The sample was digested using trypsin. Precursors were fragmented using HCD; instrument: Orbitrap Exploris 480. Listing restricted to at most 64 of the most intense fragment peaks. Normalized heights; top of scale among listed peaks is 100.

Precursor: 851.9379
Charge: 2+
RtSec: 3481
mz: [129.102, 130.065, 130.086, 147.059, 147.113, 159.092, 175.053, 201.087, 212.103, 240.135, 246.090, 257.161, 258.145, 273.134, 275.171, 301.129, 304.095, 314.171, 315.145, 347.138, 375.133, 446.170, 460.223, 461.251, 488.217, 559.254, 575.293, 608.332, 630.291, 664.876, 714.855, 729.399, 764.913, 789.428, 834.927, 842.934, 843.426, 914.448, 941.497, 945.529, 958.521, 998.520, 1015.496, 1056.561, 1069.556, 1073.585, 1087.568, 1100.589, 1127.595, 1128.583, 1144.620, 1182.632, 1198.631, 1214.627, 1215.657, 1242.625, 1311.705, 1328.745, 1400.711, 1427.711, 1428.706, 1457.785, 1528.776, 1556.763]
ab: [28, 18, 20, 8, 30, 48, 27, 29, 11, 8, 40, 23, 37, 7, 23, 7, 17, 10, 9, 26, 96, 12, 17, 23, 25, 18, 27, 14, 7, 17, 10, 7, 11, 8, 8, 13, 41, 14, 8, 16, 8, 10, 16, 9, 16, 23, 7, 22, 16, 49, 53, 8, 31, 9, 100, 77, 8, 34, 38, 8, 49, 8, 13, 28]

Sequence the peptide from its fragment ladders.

The precursor ion at m/z 851.9379 carries charge 2+, so its neutral mass is 1701.861 Da.

y ladder (C-terminus first), start = water + proton (19.018):
y1 147.113: +128.095 = K
y2 275.171: +128.058 = Q
y3 461.251: +186.080 = W
y4 575.293: +114.042 = N
y6 789.428: +214.135 = tentatively L/I + T, order unknown
y7 945.529: +156.101 = R
y8 1073.585: +128.056 = Q
y9 1144.620: +71.035 = A
y10 1215.657: +71.037 = A
y11 1328.745: +113.088 = L/I
y12 1457.785: +129.040 = E
Taking the last y ion from MH+ leaves 245.08 = tentatively M + N, order unknown

Stepping through the b ions from the N-terminus, beginning from a proton (1.007):
b2 175.053: +174.046 = possibly S + S
b3 246.090: +71.037 = A
b4 375.133: +129.043 = E
b5 488.217: +113.084 = L/I
b6 559.254: +71.037 = A
b7 630.291: +71.037 = A
b9 914.448: +284.157 = tentatively Q + R, order unknown
b10 1015.496: +101.048 = T
b11 1128.583: +113.087 = L/I
b12 1242.625: +114.042 = N
b13 1428.706: +186.081 = W
b14 1556.763: +128.057 = Q
Remainder from the last b ion to MH+ minus water: 128.09 = K

Together the steps give <gap 174.046>AELAAQRTLNWQK, with each open stretch written as its mass. Any L could be I.

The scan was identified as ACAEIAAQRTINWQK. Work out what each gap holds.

174.046 = AC (calculated 174.046)
Total: 1701.862 Da calculated, 1701.861 Da from the precursor.

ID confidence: 0.99
What each peak is: {"y10": 1215.657, "b4": 375.133, "b12": 1242.625, "y9": 1144.620, "b13": 1428.706, "b11": 1128.583, "imm W": 159.092, "parent-NH3++": 843.426, "b3": 246.090, "a13": 1400.711, "y2-NH3": 258.145, "y11": 1328.745, "y10-NH3": 1198.631, "y1": 147.113, "AE internal": 201.087, "b14": 1556.763, "y1-H2O": 129.102, "y4": 575.293, "b2": 175.053, "a4": 347.138, "b5": 488.217, "y3": 461.251, "y2": 275.171, "y2-H2O": 257.161, "y8": 1073.585, "a11": 1100.589, "y1-NH3": 130.086, "b6": 559.254, "CAE internal": 304.095, "a5": 460.223, "y11++": 664.876, "y9-NH3": 1127.595, "b10": 1015.496, "y7": 945.529, "b9": 914.448, "y10++": 608.332, "a14": 1528.776, "parent-H2O++": 842.934, "y13++": 764.913, "b13++": 714.855, "AEI internal": 314.171, "WQ internal": 315.145, "a12": 1214.627, "y8-NH3": 1056.561, "y12": 1457.785, "y6": 789.428, "y11-NH3": 1311.705, "a2": 147.059, "y12++": 729.399, "NW-CO internal": 273.134, "NW internal": 301.129, "b7": 630.291}